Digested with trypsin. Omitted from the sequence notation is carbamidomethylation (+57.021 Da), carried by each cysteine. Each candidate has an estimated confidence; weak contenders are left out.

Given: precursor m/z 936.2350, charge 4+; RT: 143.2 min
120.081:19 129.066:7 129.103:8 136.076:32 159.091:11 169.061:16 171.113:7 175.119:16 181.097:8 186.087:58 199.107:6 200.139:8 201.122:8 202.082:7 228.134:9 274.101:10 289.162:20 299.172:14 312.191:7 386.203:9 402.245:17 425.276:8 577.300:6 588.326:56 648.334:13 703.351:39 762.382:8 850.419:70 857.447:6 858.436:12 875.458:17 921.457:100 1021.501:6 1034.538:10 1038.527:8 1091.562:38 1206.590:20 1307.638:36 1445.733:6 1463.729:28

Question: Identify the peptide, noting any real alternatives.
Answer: GQISYVNLYSGASSPTILLSNIGVTDGIAFDWINR
Conf.: 99%

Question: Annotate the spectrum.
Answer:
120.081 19 Imm-F
129.066 7 int(GA)
129.103 8 unknown
136.076 32 Imm-Y
159.091 11 Imm-W
169.061 16 b2-NH3
171.113 7 int(IG)
175.119 16 y1
181.097 8 int(PT-H2O)
186.087 58 b2
199.107 6 int(PT)
200.139 8 int(NL-CO)
201.122 8 int(IS)
202.082 7 int(SN)
228.134 9 int(NL)
274.101 10 int(TDG)
289.162 20 y2
299.172 14 b3
312.191 7 int(PTI)
386.203 9 b4
402.245 17 y3
425.276 8 int(PTIL)
577.300 6 unknown
588.326 56 y4
648.334 13 b6
703.351 39 y5
762.382 8 b7
850.419 70 y6
857.447 6 b8-H2O
858.436 12 b8-NH3
875.458 17 b8
921.457 100 y7
1021.501 6 b9-NH3
1034.538 10 y8
1038.527 8 b9
1091.562 38 y9
1206.590 20 y10
1307.638 36 y11
1445.733 6 y13-H2O
1463.729 28 y13

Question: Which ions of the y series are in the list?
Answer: y1, y2, y3, y4, y5, y6, y7, y8, y9, y10, y11 and y13.